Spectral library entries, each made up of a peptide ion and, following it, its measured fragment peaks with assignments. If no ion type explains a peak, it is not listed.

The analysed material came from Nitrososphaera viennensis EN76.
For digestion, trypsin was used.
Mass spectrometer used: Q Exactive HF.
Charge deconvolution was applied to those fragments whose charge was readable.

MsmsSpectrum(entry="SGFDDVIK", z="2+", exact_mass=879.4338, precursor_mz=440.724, MZ=[120.081, 589.318, 145.061, 86.097, 147.113, 474.291, 117.066, 793.407, 736.384, 260.197, 330.128, 129.102, 72.081, 130.086, 84.081, 378.129, 368.696, 477.198, 359.264, 263.102], height=[1.000, 0.579, 0.449, 0.421, 0.319, 0.305, 0.301, 0.275, 0.252, 0.244, 0.216, 0.179, 0.170, 0.131, 0.126, 0.125, 0.102, 0.073, 0.071, 0.052], assignment=["Imm-F", "y5", "b2", "Imm-L/I", "y1", "y4", "a2", "y7", "y6", "y2", "internal DDV", "y1-H2O", "Imm-V", "y1-NH3", "Imm-K-NH3", "internal FDD", "y6++", "internal FDDV", "y3", "internal FD"])
Estimated confidence: secure

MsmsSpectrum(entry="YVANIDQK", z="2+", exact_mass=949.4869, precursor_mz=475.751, MZ=[136.076, 235.144, 688.362, 72.081, 263.139, 275.171, 258.145, 186.087, 390.198, 129.102, 86.097, 787.432, 147.113, 617.324, 84.081, 257.161, 503.282, 130.086, 101.071, 414.197, 84.045, 299.172, 600.304], height=[1.000, 0.819, 0.620, 0.239, 0.188, 0.158, 0.154, 0.141, 0.119, 0.113, 0.110, 0.101, 0.092, 0.086, 0.077, 0.077, 0.065, 0.061, 0.056, 0.037, 0.030, 0.027, 0.024], assignment=["Imm-Y", "a2", "y6", "Imm-V", "b2", "y2", "y2-NH3", "internal AN", "y3", "y1-H2O", "Imm-L/I", "y7", "y1", "y5", "Imm-K-NH3", "y2-H2O", "y4", "y1-NH3", "Imm-Q", "internal ANID", "Imm-Q-NH3", "internal ANI", "y5-NH3"])
Estimated confidence: secure